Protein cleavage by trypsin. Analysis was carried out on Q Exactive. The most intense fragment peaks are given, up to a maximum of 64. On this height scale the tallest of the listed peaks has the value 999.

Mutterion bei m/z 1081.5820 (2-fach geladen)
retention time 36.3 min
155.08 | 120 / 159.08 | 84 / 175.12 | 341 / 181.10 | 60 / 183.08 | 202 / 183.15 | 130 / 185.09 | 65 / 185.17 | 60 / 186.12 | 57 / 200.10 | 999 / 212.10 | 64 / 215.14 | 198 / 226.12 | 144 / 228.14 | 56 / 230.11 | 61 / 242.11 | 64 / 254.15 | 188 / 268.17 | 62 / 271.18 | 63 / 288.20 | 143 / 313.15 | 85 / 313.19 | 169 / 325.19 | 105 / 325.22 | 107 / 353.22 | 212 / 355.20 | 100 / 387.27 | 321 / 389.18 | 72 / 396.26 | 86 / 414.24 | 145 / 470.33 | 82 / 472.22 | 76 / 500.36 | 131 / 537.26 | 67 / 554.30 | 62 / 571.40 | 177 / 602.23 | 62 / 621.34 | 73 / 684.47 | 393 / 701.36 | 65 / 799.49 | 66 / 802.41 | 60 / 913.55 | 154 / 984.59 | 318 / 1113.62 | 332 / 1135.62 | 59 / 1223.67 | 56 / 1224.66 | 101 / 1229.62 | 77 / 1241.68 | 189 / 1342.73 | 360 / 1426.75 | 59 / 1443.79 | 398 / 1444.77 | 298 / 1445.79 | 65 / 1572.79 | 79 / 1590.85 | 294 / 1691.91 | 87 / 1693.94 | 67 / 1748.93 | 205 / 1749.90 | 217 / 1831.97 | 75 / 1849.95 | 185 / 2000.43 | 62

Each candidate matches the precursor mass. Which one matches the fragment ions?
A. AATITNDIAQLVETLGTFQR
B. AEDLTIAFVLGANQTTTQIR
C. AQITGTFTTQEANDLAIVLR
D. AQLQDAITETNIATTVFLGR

AQITGTFTTQEANDLAIVLR, labeled C. The counts of b and y ions that match are 2 for A, 2 for B, 21 for C and 4 for D.

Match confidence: 99%
Labelled peaks: b2 (200.10); y13 (1443.79); y6 (684.47); y12 (1342.73); y1 (175.12); y10 (1113.62); y3 (387.27); y9 (984.59); y14 (1590.85); y16 (1748.93); b2-NH3 (183.08); internal IT (215.14); y11 (1241.68); y17 (1849.95); y5 (571.40); b3 (313.19); y8 (913.55); b4 (414.24); y2 (288.20); y4 (500.36); y11-NH3 (1224.66); y15 (1691.91); internal TG (159.08); y17-H2O (1831.97); y11^2 (621.34); y7 (799.49); b7-H2O (701.36); internal TQ-H2O (212.10); y2-NH3 (271.18); b6-H2O (554.30); internal TQ (230.11); b8-H2O (802.41); y13-NH3 (1426.75); y11-H2O (1223.67)